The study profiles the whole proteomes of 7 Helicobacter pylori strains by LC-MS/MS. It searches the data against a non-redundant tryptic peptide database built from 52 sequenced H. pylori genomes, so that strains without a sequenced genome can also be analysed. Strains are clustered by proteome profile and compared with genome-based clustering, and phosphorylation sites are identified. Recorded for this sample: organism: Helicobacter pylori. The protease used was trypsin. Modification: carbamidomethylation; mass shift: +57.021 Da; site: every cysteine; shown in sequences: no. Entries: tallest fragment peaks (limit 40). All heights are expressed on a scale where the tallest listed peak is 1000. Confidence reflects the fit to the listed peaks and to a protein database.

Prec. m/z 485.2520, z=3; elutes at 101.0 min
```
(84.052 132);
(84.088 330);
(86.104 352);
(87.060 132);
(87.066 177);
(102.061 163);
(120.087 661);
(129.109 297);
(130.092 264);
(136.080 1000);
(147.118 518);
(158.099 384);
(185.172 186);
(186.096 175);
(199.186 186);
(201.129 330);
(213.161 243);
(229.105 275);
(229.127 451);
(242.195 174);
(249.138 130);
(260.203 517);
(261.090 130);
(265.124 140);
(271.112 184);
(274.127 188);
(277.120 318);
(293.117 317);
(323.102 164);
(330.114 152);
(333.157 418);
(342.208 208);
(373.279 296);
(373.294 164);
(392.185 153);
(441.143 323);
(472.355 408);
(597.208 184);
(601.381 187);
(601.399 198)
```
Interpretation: NAFENNYEVLLK [0.99]
Mods: none; Bonds covered: 7 of 11; Neutral mass: 1452.734 Da
Explained peaks: imm(Y) (136.080) | y1 (147.118) | y2 (260.203) | b3 (333.157) | y4 (472.355) | a2 (158.099) | y3 (373.279) | y1-NH3 (130.092) | int(EVL) (342.208) | y5 (601.399) | b2 (186.096) | int(YEV) (392.185)